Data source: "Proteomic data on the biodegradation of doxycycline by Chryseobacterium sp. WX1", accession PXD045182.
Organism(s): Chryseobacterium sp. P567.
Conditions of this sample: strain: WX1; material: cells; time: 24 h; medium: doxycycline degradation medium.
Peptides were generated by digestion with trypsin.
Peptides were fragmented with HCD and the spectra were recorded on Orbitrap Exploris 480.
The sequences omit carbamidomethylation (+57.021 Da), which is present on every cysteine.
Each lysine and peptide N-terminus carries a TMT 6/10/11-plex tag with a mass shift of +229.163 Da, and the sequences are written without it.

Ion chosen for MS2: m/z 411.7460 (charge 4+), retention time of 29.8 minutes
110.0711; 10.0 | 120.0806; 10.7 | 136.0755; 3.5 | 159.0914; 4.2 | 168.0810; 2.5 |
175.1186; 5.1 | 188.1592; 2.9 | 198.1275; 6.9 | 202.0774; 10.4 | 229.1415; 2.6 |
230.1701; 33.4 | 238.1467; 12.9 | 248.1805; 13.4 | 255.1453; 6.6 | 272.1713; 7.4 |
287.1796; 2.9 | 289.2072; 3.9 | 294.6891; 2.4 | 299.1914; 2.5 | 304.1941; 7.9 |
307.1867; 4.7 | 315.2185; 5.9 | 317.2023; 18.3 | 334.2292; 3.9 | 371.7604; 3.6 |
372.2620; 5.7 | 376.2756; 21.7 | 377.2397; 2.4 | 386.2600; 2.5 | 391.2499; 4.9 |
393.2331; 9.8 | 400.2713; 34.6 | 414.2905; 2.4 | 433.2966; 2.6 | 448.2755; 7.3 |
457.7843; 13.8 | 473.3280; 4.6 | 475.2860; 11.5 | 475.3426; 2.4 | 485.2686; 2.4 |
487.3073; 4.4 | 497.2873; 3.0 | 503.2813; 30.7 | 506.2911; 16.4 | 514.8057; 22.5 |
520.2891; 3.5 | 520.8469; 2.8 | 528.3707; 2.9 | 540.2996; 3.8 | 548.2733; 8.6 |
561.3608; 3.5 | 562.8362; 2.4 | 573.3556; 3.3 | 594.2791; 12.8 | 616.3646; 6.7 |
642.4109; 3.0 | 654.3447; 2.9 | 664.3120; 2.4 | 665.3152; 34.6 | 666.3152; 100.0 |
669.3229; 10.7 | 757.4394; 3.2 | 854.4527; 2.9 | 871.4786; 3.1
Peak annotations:
400.2713 y5²⁺
230.1701 intact tag
503.2813 b2
514.8057 y7²⁺
317.2023 b1
506.2911 y7-NH3²⁺
457.7843 y6²⁺
475.2860 a2
272.1713 y2
616.3646 b3
255.1453 y2-NH3
315.2185 y3²⁺
175.1186 y1
159.0914 immonium W
289.2072 a1
371.7604 y4²⁺
528.3707 int(GLK)
485.2686 b2-H2O
562.8362 y8-NH3²⁺
Potential peptides: {"SWLNDGLKPR": "99%"}
Modified residues: only the fixed ones; Monoisotopic mass: 1642.9561 Da; Error: -0.7 ppm; Share of listed intensity explained: 38%; Bonds covered: 9 of 9; Observed mass: 1642.955 Da